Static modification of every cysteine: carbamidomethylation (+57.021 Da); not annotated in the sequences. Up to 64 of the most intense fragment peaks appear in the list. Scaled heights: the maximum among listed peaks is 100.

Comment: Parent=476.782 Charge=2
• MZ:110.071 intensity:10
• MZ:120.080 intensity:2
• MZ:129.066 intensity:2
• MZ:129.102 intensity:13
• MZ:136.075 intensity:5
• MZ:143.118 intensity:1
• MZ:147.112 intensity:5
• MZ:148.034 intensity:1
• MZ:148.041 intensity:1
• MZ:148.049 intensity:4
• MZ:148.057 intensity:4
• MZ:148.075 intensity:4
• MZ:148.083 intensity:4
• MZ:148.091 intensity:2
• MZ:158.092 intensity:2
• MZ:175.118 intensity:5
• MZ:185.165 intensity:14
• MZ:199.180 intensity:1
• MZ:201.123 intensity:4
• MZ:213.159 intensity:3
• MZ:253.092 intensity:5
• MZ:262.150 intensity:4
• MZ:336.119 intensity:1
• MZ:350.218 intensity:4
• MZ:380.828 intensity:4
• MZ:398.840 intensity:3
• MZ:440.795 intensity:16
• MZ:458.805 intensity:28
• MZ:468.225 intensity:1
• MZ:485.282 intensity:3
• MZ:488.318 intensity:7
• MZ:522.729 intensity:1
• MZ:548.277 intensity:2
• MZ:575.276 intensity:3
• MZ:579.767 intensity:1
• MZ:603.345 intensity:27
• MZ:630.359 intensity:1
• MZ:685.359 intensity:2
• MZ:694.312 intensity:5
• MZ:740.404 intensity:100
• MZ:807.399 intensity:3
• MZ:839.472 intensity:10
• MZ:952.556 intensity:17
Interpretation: IVHDLISR
Match confidence: 99%
Alternative assignments: none
Calculated monoisotopic mass: 951.5502 Da
Intensity explained: 63%
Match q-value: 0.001
Measured neutral mass: 951.549 Da
Assigned peaks: 175.118 is y1+, 262.150 is y2+, 488.318 is y4+, 603.345 is y5+, 740.404 is y6+, 839.472 is y7+, 213.159 is b2+, 350.218 is b3+, 158.092 is y1-NH3+, 185.165 is a2+, 952.556 is prec+, 201.123 is internal-IS, 253.092 is internal-HD, 110.071 is imm. H

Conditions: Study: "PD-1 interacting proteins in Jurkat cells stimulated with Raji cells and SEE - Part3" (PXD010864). Organism(s): Homo sapiens. Sample conditions: strain: Jurkat T cells with Raji B cells; material: cell lysate; extract: Strep-Tactin affinity purification of PD-1 complexes. Digestion of the proteins employed trypsin. Instrument | Orbitrap Fusion Lumos. Fragment peaks have been charge-reduced to 1+ wherever their charge could be determined.